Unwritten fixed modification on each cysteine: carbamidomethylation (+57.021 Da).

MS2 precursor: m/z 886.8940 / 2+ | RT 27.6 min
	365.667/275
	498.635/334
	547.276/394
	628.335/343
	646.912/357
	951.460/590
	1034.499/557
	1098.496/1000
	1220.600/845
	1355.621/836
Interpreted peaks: y5 (547.276); y9 (951.460); y10 +M[Oxidation] (1098.496); y13 +ASV (1355.621); y10-CH4SO (1034.499); y12-CH4SO (1220.600)
Interpretation: NSTDASVM[Oxidation]TTAMSGVER
Reliability: 90%
Other contenders: none found
Intensity explained: 76% | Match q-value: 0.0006 | Neutral mass: 1771.773 Da

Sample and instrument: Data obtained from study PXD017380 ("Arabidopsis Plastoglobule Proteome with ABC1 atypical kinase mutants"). Sampled organism(s): Arabidopsis thaliana. Sample conditions: strain: Col-0; time: 2.5 weeks growth; medium: soil, 16 hour photoperiod. The protease here was trypsin. Instrument: Q Exactive.